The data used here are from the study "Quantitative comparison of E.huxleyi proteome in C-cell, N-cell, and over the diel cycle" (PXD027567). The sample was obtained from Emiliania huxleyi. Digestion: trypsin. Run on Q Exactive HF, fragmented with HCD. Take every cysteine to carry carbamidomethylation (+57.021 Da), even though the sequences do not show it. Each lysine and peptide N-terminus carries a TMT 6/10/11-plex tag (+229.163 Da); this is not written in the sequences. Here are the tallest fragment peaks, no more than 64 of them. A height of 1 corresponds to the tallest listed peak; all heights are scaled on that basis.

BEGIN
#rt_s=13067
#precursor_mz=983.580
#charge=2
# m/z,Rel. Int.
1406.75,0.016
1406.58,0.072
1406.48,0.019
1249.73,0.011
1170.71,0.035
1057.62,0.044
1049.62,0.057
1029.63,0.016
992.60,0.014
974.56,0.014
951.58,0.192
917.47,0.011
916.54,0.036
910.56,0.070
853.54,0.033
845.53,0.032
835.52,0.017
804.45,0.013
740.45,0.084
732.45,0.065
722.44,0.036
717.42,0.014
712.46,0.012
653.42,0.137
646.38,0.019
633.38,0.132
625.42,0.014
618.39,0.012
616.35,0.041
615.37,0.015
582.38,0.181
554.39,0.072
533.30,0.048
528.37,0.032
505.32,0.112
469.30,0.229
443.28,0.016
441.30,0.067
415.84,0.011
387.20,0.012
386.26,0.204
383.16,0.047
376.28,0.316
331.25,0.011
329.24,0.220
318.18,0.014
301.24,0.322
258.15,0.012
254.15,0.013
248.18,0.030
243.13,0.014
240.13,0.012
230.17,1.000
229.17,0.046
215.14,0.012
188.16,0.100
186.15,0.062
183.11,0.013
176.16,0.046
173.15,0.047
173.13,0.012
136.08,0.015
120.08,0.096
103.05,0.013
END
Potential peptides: {"VGM(+15.99)LASLGFLVQEK": 0.99}
Molecular formula: C84[13C]8H154N18[15N]2O24S
Backbone bonds with an ion: 13 of 13
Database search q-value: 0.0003
Protein: Light harvesting protein (Lhcf75, R1EFU9)
Location: 85-98
Species: Emiliania huxleyi
Precursor neutral mass: 1965.145 Da
Identified fragments: 120.08 -> imm F, 230.17 -> cleaved tag, 240.13 -> int SLG-H2O, 258.15 -> int SLG, 301.24 -> a1, 318.18 -> int LGF, 329.24 -> b1, 376.28 -> y1, 386.26 -> b2, 469.30 -> b3-CH4SO, 505.32 -> y2, 533.30 -> b3, 582.38 -> b4-CH4SO, 615.37 -> y3-H2O, 616.35 -> y3-NH3, 618.39 -> a4, 633.38 -> y3, 646.38 -> b4, 653.42 -> b5-CH4SO, 717.42 -> b5, 732.45 -> y4, 740.45 -> b6-CH4SO, 804.45 -> b6, 845.53 -> y5, 853.54 -> b7-CH4SO, 910.56 -> b8-CH4SO, 951.58 -> prec-CH4SO^2, 974.56 -> b8, 992.60 -> y6, 1049.62 -> y7, 1057.62 -> b9-CH4SO, 1170.71 -> b10-CH4SO, 1249.73 -> y9